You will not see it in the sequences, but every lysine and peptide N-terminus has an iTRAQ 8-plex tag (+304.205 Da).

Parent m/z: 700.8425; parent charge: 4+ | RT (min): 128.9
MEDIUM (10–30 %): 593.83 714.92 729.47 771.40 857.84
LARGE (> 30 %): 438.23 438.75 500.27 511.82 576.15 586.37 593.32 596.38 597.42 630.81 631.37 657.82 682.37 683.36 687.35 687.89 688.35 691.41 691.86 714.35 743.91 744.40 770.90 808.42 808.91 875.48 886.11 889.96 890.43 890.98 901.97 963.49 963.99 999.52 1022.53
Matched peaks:
m/z 999.52: y(8)
m/z 630.81: y(10)^2+
m/z 687.35: y(11)^2+
m/z 743.91: y(12)^2+
m/z 808.42: y(13)^2+
m/z 889.96: y(14)^2+
m/z 963.49: y(15)^2+
m/z 875.48: b(5)
m/z 1022.53: b(6)
m/z 770.90: b(10)^2+
Ranked matches:
1. EQQNAFYEILNM(ox)PNLNEEQR [90%]
Calculated monoisotopic mass: 2799.3441 Da; Error: -1.1 ppm; Species: Staphylococcus aureus; Order not shown by the fragments: E1-A5, N11-M12, P13-R20

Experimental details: Organism: Mus musculus. The study asks which proteins bind neuronal PI3K in response to astrocyte-secreted signals. Light formalin crosslinking, p85 PI3K immunoprecipitation, urea denaturation, TCEP/4-vinylpyridine, trypsin digest, iTRAQ 8plex, pooled; C18 pH 2 cleanup plus high-pH RP fractions; 260-min nano-LC C18, Orbitrap Fusion SPS-MS3 reporter quantification. Recorded for this sample: strain: Ht22; material: cells; extract: PI3K p85 immunoprecipitate; mixed channels: astrocyte conditioned media x3, cell-free media x3, blocking-peptide negative control. Digestion was done with trypsin. Precursors were fragmented using CID; instrument: Orbitrap Fusion. Fragment tolerance: 0.5 m/z.